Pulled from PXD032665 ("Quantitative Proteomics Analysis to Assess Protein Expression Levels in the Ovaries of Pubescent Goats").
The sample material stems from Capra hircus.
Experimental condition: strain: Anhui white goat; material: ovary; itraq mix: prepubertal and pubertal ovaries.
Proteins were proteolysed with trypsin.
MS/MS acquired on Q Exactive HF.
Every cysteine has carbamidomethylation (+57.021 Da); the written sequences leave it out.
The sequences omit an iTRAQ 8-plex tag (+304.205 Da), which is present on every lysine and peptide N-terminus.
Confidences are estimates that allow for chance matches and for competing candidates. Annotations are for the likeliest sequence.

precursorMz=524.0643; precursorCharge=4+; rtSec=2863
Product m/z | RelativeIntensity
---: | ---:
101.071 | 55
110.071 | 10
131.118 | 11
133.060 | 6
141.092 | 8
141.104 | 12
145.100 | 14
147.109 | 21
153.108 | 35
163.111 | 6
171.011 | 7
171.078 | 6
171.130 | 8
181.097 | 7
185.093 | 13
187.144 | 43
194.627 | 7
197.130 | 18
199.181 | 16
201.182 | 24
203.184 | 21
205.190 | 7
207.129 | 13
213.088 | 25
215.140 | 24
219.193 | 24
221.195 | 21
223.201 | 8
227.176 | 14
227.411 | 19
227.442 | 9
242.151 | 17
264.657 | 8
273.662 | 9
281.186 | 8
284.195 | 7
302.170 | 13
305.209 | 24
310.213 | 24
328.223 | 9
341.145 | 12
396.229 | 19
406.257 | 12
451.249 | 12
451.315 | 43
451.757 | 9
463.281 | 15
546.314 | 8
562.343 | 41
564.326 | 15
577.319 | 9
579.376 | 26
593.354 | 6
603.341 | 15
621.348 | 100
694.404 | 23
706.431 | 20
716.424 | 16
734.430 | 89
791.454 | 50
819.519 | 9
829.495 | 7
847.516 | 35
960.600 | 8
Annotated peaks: imm(Q) = 101.071 | int PD-CO = 185.093 | int LT-CO = 187.144 | int LT-H2O = 197.130 | int LL-CO = 199.181 | int PD = 213.088 | int LT = 215.140 | int LL = 227.176 | int LQ = 242.151 | int GLL = 284.195 | tag ion = 305.209 | int LLT-H2O = 310.213 | int LLT = 328.223 | int QPD = 341.145 | y4++ = 396.229 | b1+ = 406.257 | y5-H2O++ = 451.249 | y1+ = 451.315 | b2+ = 463.281 | b3-H2O+ = 546.314 | y2-NH3+ = 562.343 | b3+ = 564.326 | y2+ = 579.376 | a4+ = 593.354 | b4-H2O+ = 603.341 | b4+ = 621.348 | y3+ = 694.404 | b5-H2O+ = 716.424 | b5+ = 734.430 | y4+ = 791.454 | a6+ = 819.519 | b6-H2O+ = 829.495 | b6+ = 847.516 | b7+ = 960.600
Sequence: TGTGLLLTLQPDQK, 99%
Modified residues: only the fixed ones
Formula: C79[13C]14H161N23[15N]2O28
Theoretical neutral mass: 2092.2353 Da
Precursor mass error: -3.5 ppm
Intensity explained: 69%
Backbone bonds with an ion: 11 of 13
Protein: Glucosylceramidase (GBA1, A0A8C2N4S9)
Protein's organism: Capra hircus